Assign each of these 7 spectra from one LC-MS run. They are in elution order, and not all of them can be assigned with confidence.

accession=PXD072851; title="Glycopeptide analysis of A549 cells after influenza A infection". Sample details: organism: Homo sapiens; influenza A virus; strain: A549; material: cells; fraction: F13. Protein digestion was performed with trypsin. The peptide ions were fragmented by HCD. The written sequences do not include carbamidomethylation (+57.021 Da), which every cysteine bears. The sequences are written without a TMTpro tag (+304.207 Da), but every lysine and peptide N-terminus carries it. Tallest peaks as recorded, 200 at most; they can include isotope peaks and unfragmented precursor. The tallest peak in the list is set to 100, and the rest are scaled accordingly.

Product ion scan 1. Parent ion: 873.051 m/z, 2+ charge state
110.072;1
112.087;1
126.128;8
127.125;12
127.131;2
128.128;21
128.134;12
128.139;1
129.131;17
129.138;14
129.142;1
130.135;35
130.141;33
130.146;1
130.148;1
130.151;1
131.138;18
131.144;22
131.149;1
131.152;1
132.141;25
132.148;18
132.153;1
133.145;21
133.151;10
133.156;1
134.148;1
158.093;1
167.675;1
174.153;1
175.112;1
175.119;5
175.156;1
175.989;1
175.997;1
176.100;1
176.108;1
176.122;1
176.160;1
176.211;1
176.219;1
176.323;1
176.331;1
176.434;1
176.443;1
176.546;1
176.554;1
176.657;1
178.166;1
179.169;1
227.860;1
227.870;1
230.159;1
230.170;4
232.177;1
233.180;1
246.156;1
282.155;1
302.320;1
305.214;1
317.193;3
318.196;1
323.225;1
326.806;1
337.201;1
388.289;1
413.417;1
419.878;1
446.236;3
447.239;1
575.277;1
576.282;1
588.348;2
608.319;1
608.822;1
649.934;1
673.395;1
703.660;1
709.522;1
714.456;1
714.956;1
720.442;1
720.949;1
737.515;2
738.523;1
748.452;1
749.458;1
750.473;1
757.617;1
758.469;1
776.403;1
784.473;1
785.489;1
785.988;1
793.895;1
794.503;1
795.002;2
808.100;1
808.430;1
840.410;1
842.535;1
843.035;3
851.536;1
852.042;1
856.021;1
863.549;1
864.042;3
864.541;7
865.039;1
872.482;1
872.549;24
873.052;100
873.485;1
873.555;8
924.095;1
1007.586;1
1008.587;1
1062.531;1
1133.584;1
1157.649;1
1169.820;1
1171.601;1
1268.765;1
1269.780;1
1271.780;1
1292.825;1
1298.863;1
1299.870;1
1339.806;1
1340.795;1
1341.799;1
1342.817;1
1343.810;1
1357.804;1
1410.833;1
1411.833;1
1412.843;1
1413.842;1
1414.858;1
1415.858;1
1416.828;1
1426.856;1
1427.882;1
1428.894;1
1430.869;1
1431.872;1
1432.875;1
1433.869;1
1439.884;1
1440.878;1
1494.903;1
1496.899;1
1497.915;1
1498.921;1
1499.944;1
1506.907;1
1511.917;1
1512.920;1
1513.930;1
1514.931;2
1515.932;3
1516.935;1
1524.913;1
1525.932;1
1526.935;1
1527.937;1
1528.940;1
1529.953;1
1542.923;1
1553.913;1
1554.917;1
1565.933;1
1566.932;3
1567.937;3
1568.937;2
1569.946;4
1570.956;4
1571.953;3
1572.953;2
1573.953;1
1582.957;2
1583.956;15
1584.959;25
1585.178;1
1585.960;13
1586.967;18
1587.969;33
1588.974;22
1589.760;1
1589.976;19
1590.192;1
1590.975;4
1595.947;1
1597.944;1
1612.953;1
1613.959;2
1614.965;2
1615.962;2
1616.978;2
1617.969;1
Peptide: KKEEAAR isolated at M+1 (prob. 0.85)
Fragment annotation: y1 = 175.119, y2 = 246.156, y3 = 317.193, y4 = 446.236, y5 = 575.277, y6 = 1007.586, b1 = 737.515, b2 = 1169.820, b3 = 1298.863, b4++ = 714.456, b6++ = 785.489, y1-NH3 = 158.093, a1 = 709.522, prec-H2O++ = 863.549, prec-NH3++ = 864.042, prec++ = 872.549, R-NH3 immonium = 112.087, whole tag = 305.214, reporter ion = 126.128, reporter ion = 127.125, reporter ion = 127.131, reporter ion = 128.128, reporter ion = 128.134, reporter ion = 128.139, reporter ion = 129.131, reporter ion = 129.138, reporter ion = 129.142, reporter ion = 130.135, reporter ion = 130.141, reporter ion = 130.146, reporter ion = 130.148, reporter ion = 131.138, reporter ion = 131.144, reporter ion = 131.149, reporter ion = 131.152, reporter ion = 132.141, reporter ion = 132.148, reporter ion = 132.153, reporter ion = 133.145, reporter ion = 133.151, reporter ion = 133.156, reporter ion = 134.148, y3 13C = 318.196, y4 13C = 447.239, y5 13C = 576.282, b4++ 13C = 714.956, b1 13C = 738.523, b6++ 13C = 785.988, prec-NH3++ 13C = 864.541, prec-NH3++ 13C2 = 865.039, prec++ 13C = 873.052, prec++ 13C2 = 873.555, y6 13C = 1008.587, b3 13C = 1299.870

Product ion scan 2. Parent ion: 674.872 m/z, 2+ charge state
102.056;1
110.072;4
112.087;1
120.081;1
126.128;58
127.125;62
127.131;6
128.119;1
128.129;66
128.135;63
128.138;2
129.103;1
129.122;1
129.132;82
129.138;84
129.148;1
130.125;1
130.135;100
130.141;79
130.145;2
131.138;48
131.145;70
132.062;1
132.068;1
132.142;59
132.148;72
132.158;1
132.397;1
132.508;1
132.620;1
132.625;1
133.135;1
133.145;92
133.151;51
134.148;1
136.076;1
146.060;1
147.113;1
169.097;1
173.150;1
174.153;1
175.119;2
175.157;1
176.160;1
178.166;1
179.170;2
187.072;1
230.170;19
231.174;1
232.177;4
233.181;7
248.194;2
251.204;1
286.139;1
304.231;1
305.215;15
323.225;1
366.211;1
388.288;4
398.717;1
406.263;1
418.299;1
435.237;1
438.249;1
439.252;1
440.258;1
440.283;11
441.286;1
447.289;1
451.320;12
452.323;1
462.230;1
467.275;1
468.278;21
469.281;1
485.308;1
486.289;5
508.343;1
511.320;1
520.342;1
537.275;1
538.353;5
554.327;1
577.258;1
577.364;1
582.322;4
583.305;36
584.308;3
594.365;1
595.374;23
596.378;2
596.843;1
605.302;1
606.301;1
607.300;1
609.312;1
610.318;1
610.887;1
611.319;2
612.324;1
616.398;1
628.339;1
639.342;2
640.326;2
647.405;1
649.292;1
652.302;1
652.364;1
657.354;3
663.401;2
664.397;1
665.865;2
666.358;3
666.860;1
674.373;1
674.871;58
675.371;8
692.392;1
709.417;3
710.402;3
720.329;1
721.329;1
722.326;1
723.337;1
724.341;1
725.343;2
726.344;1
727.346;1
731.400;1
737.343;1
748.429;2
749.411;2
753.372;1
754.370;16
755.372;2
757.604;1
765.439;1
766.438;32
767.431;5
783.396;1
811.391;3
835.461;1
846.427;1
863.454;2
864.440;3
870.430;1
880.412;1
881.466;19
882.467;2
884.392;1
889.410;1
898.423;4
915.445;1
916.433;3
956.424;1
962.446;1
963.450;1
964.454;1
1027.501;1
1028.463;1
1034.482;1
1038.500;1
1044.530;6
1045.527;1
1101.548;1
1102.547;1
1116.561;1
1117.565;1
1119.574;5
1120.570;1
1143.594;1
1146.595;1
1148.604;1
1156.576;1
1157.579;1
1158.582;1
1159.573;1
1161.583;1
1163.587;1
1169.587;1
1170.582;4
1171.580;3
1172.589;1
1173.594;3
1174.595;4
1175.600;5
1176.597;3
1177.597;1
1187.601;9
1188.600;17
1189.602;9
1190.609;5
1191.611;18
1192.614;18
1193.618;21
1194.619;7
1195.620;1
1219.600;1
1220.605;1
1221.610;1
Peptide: YN[Deamidated]GNGSK (prob. 0.95)
Fragment annotation: y1 = 451.320, y2 = 538.353, y3 = 595.374, y4 = 709.417, y5 = 766.438, y6 = 881.466, b1 = 468.278, b2 = 583.305, b3 = 640.326, b4 = 754.370, b5 = 811.391, b6 = 898.423, y2-H2O = 520.342, y3-H2O = 577.364, y4-NH3 = 692.392, y5-H2O = 748.429, y5-NH3 = 749.411, y6-H2O = 863.454, y6-NH3 = 864.440, b4-NH3 = 737.343, b6-H2O = 880.412, a1 = 440.283, a5 = 783.396, a6 = 870.430, prec-H2O++ = 665.865, prec-NH3++ = 666.358, prec++ = 674.871, Y immonium = 136.076, whole tag = 305.215, reporter ion = 126.128, reporter ion = 127.125, reporter ion = 127.131, reporter ion = 128.129, reporter ion = 128.135, reporter ion = 128.138, reporter ion = 129.132, reporter ion = 129.138, reporter ion = 130.135, reporter ion = 130.141, reporter ion = 130.145, reporter ion = 131.138, reporter ion = 131.145, reporter ion = 132.142, reporter ion = 132.148, reporter ion = 133.145, reporter ion = 133.151, reporter ion = 134.148, a1 13C = 441.286, y1 13C = 452.323, b1 13C = 469.281, b2 13C = 584.308, y3 13C = 596.378, prec-NH3++ 13C = 666.860, prec++ 13C = 675.371, b4 13C = 755.372, y6 13C = 882.467

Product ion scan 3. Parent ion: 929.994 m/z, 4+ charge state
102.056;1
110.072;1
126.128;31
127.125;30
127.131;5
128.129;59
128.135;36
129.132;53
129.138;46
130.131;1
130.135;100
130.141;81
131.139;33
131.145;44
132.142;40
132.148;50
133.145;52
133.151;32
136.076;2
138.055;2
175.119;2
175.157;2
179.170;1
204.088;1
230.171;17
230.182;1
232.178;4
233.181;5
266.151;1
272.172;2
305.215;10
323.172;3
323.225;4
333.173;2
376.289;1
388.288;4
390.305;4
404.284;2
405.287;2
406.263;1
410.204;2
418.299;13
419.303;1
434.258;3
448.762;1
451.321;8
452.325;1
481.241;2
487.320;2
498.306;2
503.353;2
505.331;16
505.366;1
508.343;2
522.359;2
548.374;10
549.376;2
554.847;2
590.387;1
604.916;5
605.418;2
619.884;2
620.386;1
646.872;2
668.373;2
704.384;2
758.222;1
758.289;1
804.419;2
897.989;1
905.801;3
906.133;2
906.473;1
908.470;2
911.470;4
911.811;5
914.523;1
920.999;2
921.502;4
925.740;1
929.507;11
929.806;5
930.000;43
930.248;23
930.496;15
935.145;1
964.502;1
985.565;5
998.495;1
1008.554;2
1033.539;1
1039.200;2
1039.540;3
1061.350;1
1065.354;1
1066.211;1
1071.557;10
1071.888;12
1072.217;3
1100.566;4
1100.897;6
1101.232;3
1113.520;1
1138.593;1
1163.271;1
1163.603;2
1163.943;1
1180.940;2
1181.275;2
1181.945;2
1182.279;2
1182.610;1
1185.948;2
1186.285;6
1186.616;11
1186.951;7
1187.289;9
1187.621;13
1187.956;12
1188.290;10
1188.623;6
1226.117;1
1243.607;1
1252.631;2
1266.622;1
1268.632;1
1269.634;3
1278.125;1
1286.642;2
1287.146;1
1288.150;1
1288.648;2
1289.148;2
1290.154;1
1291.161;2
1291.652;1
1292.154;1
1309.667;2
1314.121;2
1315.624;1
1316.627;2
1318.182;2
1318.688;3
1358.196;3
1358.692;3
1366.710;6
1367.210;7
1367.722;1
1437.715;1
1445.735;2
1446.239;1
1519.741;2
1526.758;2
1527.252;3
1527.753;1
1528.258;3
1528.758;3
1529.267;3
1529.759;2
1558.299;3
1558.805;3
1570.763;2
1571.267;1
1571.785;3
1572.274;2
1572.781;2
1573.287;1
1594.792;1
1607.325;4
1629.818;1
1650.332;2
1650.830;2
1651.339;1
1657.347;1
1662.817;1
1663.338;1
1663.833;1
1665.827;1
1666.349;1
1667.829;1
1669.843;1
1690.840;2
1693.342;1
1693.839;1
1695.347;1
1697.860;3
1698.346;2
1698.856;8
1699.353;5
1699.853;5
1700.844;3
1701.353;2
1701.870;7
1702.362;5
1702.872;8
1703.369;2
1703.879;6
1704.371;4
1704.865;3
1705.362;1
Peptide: LSPPQSAPPAGPPPRPRPPAPYICNECGK (prob. 0.90)
Fragment annotation: y1 = 451.321, y2 = 508.343, y3 = 668.373, y21++ = 1318.182, y22++ = 1366.710, y23+++ = 935.145, y24++ = 1445.735, y26++ = 1558.299, y26+++ = 1039.200, y27+++ = 1071.557, y28++ = 1650.332, y28+++ = 1100.566, b1 = 418.299, b2 = 505.331, b6 = 914.523, b7 = 985.565, y21-NH3++ = 1309.667, y22-NH3++ = 1358.196, b2-H2O = 487.320, a1 = 390.305, prec-NH3++++ = 925.740, prec++++ = 930.000, internal APP = 266.151, internal PPQ = 323.172, internal SPPQ = 410.204, internal PPQSA = 481.241, E immonium = 102.056, Y immonium = 136.076, whole tag = 305.215, reporter ion = 126.128, reporter ion = 127.125, reporter ion = 127.131, reporter ion = 128.129, reporter ion = 128.135, reporter ion = 129.132, reporter ion = 129.138, reporter ion = 130.131, reporter ion = 130.135, reporter ion = 130.141, reporter ion = 131.139, reporter ion = 131.145, reporter ion = 132.142, reporter ion = 132.148, reporter ion = 133.145, reporter ion = 133.151, b1 13C = 419.303, y1 13C = 452.325, prec++++ 13C = 930.248, prec++++ 13C2 = 930.496, y26+++ 13C = 1039.540, y27+++ 13C = 1071.888, y27+++ 13C2 = 1072.217, y28+++ 13C = 1100.897, y28+++ 13C2 = 1101.232, y21++ 13C = 1318.688, y22-NH3++ 13C = 1358.692, y22++ 13C = 1367.210, y22++ 13C2 = 1367.722, y24++ 13C = 1446.239, y26++ 13C = 1558.805, y28++ 13C = 1650.830, y28++ 13C2 = 1651.339

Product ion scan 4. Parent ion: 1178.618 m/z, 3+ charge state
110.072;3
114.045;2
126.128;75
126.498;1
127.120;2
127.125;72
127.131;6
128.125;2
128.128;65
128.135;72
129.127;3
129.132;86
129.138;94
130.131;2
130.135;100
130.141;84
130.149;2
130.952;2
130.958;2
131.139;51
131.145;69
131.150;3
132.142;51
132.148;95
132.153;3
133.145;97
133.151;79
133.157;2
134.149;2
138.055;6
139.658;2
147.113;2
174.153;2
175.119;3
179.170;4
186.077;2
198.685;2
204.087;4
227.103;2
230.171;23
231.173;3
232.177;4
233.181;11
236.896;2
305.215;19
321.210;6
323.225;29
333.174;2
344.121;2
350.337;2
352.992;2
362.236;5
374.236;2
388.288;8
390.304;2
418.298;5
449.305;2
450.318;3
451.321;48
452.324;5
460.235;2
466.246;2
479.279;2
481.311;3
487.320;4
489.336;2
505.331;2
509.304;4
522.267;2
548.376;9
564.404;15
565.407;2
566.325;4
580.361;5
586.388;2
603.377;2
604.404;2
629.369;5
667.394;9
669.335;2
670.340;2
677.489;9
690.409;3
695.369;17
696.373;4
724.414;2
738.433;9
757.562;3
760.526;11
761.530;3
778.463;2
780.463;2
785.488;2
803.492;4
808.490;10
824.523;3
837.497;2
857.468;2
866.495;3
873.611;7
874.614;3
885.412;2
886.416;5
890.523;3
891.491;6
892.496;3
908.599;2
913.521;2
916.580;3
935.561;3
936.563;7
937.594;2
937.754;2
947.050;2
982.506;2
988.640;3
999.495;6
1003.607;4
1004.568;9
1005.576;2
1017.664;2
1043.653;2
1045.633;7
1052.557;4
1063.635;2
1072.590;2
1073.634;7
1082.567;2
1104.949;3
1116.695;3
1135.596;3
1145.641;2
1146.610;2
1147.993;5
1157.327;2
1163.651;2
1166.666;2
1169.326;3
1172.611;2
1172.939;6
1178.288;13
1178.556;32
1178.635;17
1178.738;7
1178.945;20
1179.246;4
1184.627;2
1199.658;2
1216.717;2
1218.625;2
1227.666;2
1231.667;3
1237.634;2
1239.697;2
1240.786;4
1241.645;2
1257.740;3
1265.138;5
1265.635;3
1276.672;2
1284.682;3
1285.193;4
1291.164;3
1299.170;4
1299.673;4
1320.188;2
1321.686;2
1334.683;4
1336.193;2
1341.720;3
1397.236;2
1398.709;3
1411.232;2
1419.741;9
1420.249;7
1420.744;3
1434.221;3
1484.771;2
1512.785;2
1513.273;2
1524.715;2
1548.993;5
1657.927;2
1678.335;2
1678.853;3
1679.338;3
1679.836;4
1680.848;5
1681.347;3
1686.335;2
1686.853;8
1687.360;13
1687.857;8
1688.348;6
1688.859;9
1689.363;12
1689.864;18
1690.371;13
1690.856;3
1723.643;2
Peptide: GFGEPVLPRPPSLIQNECGQGEQASEK isolated at M+1 (prob. 0.75); alternatively GFGEPVLPRPPSLIQN[Deamidated]ECGQGEQASEK (prob. 0.10)
Either deamidation, or the instrument picked a heavier isotope.
Fragment annotation (best match): y1 = 451.321, y2 = 580.361, y3 = 667.394, y4 = 738.433, y5 = 866.495, y7 = 1052.557, y9 = 1237.634, y20++ = 1265.138, y21++ = 1321.686, y23++ = 1419.741, y25++ = 1512.785, b1 = 362.236, b2 = 509.304, b3 = 566.325, b4 = 695.369, b6 = 891.491, b7 = 1004.568, b9 = 1257.740, b9++ = 629.369, b15++ = 947.050, y23-NH3++ = 1411.232, a2 = 481.311, prec-NH3+++ = 1172.611, prec+++ = 1178.288, whole tag = 305.215, reporter ion = 126.128, reporter ion = 127.120, reporter ion = 127.125, reporter ion = 127.131, reporter ion = 128.125, reporter ion = 128.128, reporter ion = 128.135, reporter ion = 129.127, reporter ion = 129.132, reporter ion = 129.138, reporter ion = 130.131, reporter ion = 130.135, reporter ion = 130.141, reporter ion = 130.149, reporter ion = 131.139, reporter ion = 131.145, reporter ion = 131.150, reporter ion = 132.142, reporter ion = 132.148, reporter ion = 132.153, reporter ion = 133.145, reporter ion = 133.151, reporter ion = 133.157, reporter ion = 134.149, y1 13C = 452.324, b4 13C = 696.373, b6 13C = 892.496, b7 13C = 1005.576, prec-NH3+++ 13C = 1172.939, y20++ 13C = 1265.635, y23++ 13C = 1420.249, y23++ 13C2 = 1420.744

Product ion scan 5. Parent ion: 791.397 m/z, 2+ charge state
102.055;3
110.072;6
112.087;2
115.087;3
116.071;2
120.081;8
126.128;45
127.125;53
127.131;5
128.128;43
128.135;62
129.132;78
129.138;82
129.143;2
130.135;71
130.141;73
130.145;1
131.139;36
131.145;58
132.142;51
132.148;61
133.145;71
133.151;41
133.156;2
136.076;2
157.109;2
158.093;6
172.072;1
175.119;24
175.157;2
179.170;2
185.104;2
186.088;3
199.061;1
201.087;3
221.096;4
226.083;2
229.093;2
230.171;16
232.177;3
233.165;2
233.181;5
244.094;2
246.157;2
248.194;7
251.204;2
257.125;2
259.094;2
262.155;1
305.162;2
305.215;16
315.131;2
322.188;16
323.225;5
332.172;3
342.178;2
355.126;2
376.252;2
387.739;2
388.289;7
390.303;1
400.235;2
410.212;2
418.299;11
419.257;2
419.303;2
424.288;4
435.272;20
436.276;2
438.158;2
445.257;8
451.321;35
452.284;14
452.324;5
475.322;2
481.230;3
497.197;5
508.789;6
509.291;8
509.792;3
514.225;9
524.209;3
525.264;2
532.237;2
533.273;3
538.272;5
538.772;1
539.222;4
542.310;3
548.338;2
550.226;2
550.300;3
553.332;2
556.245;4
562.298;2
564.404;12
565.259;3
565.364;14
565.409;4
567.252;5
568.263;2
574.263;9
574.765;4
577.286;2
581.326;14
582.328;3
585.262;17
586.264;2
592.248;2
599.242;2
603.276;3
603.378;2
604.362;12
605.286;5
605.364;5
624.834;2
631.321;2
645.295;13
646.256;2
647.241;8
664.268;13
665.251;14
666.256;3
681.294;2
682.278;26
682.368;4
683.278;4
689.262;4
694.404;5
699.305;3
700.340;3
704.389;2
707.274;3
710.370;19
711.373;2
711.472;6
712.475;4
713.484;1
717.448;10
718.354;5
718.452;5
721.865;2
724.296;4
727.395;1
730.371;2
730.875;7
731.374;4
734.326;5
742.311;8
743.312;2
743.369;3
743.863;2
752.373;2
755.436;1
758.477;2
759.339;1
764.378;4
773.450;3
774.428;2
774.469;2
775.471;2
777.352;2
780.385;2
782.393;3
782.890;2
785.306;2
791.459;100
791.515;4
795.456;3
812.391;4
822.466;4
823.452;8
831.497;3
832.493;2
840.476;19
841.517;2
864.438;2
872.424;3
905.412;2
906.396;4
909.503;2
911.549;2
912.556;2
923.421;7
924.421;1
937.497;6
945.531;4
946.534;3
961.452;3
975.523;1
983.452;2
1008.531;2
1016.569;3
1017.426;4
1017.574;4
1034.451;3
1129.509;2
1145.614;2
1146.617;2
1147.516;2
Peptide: FEELNADLFR, carrying an aluminium ion in place of three protons (+23.958 Da) at an undetermined site (prob. 0.90)
Fragment annotation: y1 = 175.119, y2 = 322.188, y3 = 435.272, y4 = 574.263, y5 = 645.295, y6 = 759.339, y7 = 872.424, b1 = 452.284, b2 = 581.326, b3 = 710.370, b4 = 823.452, b5 = 937.497, b6 = 1008.531, b7 = 1147.516, y1-H2O = 157.109, y1-NH3 = 158.093, y2-NH3 = 305.162, y4-H2O = 556.245, y6-NH3 = 742.311, y8-H2O = 983.452, b7-H2O = 1129.509, a1 = 424.288, a2 = 553.332, a3 = 682.368, a4 = 795.456, a5 = 909.503, prec-H2O++ = 782.393, internal LNAD[Cation:Al] = 438.158, E immonium = 102.055, R-NH3 immonium = 112.087, F immonium = 120.081, whole tag = 305.215, reporter ion = 126.128, reporter ion = 127.125, reporter ion = 127.131, reporter ion = 128.128, reporter ion = 128.135, reporter ion = 129.132, reporter ion = 129.138, reporter ion = 129.143, reporter ion = 130.135, reporter ion = 130.141, reporter ion = 130.145, reporter ion = 131.139, reporter ion = 131.145, reporter ion = 132.142, reporter ion = 132.148, reporter ion = 133.145, reporter ion = 133.151, reporter ion = 133.156, y3 13C = 436.276, b2 13C = 582.328, b3 13C = 711.373, y6-NH3 13C = 743.312, prec-H2O++ 13C = 782.890

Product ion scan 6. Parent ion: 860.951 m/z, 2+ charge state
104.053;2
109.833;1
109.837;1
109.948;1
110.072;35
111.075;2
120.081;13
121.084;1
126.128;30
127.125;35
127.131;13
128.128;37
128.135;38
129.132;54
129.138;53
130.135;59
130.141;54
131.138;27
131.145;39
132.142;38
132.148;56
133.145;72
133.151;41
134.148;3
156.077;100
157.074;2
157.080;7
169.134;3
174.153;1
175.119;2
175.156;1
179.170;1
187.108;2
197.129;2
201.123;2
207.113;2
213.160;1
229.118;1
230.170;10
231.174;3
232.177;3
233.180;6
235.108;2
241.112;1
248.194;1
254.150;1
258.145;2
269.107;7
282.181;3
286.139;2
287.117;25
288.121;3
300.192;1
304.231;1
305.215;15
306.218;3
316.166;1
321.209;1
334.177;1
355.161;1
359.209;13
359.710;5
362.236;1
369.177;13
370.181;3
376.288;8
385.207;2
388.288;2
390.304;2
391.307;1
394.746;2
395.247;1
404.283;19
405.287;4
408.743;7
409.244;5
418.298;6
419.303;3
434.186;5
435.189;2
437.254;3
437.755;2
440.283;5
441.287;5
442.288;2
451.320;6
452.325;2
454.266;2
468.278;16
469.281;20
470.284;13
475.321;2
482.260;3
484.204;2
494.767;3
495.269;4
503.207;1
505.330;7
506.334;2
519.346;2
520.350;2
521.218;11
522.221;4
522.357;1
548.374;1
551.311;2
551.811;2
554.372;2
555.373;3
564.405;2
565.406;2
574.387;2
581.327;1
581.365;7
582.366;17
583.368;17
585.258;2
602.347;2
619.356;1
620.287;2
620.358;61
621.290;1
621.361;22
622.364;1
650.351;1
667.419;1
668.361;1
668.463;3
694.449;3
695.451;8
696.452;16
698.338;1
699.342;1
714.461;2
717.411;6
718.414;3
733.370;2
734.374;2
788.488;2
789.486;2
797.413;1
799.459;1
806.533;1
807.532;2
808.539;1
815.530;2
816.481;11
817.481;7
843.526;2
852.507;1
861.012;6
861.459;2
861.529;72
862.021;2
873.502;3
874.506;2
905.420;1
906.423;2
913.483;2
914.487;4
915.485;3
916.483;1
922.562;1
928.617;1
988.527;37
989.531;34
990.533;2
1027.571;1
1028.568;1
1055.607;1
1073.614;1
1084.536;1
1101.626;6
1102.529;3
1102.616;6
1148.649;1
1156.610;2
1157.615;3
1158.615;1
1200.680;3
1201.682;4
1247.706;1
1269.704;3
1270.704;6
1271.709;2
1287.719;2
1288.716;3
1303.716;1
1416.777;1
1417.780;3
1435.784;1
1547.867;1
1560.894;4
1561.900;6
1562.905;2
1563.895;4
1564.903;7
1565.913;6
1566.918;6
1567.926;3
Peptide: VTDPVGDIVSFMH (prob. 0.99)
Fragment annotation: y1 = 156.077, y2 = 287.117, y3 = 434.186, y4 = 521.218, y5 = 620.287, y6 = 733.370, y8 = 905.420, b1 = 404.283, b2 = 505.330, b3 = 620.358, b4 = 717.411, b5 = 816.481, b6 = 873.502, b7 = 988.527, b9 = 1200.680, b10 = 1287.719, y2-H2O = 269.107, y4-H2O = 503.207, b3-H2O = 602.347, b10-H2O = 1269.704, b11-H2O = 1416.777, a1 = 376.288, a5 = 788.488, internal PV-CO = 169.134, internal VS = 187.108, internal PV = 197.129, internal DI-CO = 201.123, internal SF-CO = 207.113, internal IV = 213.160, internal DI = 229.118, internal SF = 235.108, internal PVG = 254.150, internal IVS-H2O = 282.181, internal GDI = 286.139, internal IVS = 300.192, internal VSF-H2O = 316.166, internal VSF = 334.177, internal DPVG = 369.177, internal VGDI = 385.207, internal PVGDI = 482.260, internal PVGDIV = 581.327, M immonium = 104.053, H immonium = 110.072, F immonium = 120.081, whole tag = 305.215, reporter ion = 126.128, reporter ion = 127.125, reporter ion = 127.131, reporter ion = 128.128, reporter ion = 128.135, reporter ion = 129.132, reporter ion = 129.138, reporter ion = 130.135, reporter ion = 130.141, reporter ion = 131.138, reporter ion = 131.145, reporter ion = 132.142, reporter ion = 132.148, reporter ion = 133.145, reporter ion = 133.151, reporter ion = 134.148, H immonium 13C = 111.075, F immonium 13C = 121.084, y1 13C = 157.080, y2 13C = 288.121, whole tag 13C = 306.218, internal DPVG 13C = 370.181, b1 13C = 405.287, y3 13C = 435.189, b2 13C = 506.334, y4 13C = 522.221, y5 13C = 621.290, b3 13C = 621.361, b3 13C2 = 622.364, b4 13C = 718.414, y6 13C = 734.374, a5 13C = 789.486, b5 13C = 817.481, b6 13C = 874.506, b7 13C = 989.531, b7 13C2 = 990.533

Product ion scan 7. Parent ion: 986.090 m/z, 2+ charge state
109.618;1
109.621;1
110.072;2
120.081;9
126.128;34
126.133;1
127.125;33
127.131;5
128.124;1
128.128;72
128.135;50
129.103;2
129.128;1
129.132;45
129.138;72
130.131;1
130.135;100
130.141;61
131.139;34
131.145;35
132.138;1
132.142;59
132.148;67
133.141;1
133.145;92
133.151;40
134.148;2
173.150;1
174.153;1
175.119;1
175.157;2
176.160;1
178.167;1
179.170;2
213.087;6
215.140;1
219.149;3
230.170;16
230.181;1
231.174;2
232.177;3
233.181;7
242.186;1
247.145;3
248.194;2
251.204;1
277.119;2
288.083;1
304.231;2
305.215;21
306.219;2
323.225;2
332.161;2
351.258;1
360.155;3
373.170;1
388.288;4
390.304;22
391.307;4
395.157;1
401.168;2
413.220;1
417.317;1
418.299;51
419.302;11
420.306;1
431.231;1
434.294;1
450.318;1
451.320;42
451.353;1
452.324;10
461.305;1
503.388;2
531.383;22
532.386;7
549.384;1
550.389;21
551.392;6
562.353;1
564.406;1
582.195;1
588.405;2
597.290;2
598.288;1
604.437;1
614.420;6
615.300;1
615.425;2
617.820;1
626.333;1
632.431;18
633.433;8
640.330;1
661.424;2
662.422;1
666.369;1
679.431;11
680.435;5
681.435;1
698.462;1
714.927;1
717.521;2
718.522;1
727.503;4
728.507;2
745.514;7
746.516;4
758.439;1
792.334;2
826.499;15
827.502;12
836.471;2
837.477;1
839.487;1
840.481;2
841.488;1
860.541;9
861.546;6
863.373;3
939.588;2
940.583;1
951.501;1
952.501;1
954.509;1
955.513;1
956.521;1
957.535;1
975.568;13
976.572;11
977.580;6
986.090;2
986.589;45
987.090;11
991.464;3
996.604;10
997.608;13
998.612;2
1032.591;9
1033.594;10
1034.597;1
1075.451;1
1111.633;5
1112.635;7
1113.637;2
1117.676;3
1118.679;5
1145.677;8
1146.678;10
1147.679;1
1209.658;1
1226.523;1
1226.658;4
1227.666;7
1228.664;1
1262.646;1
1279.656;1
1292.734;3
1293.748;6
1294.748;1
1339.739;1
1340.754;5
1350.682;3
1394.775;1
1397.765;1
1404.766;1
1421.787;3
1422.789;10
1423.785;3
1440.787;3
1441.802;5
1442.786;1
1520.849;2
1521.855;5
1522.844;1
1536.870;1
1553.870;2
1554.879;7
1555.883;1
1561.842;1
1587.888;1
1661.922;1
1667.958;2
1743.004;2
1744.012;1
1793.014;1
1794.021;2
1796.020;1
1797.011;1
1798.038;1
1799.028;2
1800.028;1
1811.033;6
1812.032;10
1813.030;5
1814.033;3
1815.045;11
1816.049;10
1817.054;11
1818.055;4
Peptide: ILTIDDGIFEVK (prob. 0.99)
Fragment annotation: y1 = 451.320, y2 = 550.389, y3 = 679.431, y4 = 826.499, y5 = 939.588, y6 = 996.604, y7 = 1111.633, y8 = 1226.658, y9 = 1339.739, y10 = 1440.787, y11 = 1553.870, b1 = 418.299, b2 = 531.383, b3 = 632.431, b4 = 745.514, b5 = 860.541, b6 = 975.568, b7 = 1032.591, b8 = 1145.677, b9 = 1292.734, b10 = 1421.787, b11 = 1520.849, y1-NH3 = 434.294, y3-H2O = 661.424, y10-H2O = 1422.789, b3-H2O = 614.420, b4-H2O = 727.503, a1 = 390.304, a2 = 503.388, a3 = 604.437, a4 = 717.521, a8 = 1117.676, prec++ = 986.090, internal LT = 215.140, internal FE = 277.119, internal DDG = 288.083, internal IDDG = 401.168, F immonium = 120.081, whole tag = 305.215, reporter ion = 126.128, reporter ion = 126.133, reporter ion = 127.125, reporter ion = 127.131, reporter ion = 128.124, reporter ion = 128.128, reporter ion = 128.135, reporter ion = 129.128, reporter ion = 129.132, reporter ion = 129.138, reporter ion = 130.131, reporter ion = 130.135, reporter ion = 130.141, reporter ion = 131.139, reporter ion = 131.145, reporter ion = 132.138, reporter ion = 132.142, reporter ion = 132.148, reporter ion = 133.141, reporter ion = 133.145, reporter ion = 133.151, reporter ion = 134.148, whole tag 13C = 306.219, a1 13C = 391.307, b1 13C = 419.302, b1 13C2 = 420.306, y1 13C = 452.324, b2 13C = 532.386, y2 13C = 551.392, b3-H2O 13C = 615.425, b3 13C = 633.433, y3-H2O 13C = 662.422, y3 13C = 680.435, y3 13C2 = 681.435, a4 13C = 718.522, b4-H2O 13C = 728.507, b4 13C = 746.516, y4 13C = 827.502, b5 13C = 861.546, y5 13C = 940.583, b6 13C = 976.572, b6 13C2 = 977.580, b7 13C = 1033.594, b7 13C2 = 1034.597, y7 13C = 1112.635, y7 13C2 = 1113.637, a8 13C = 1118.679, b8 13C = 1146.678, b8 13C2 = 1147.679, y10-H2O 13C = 1423.785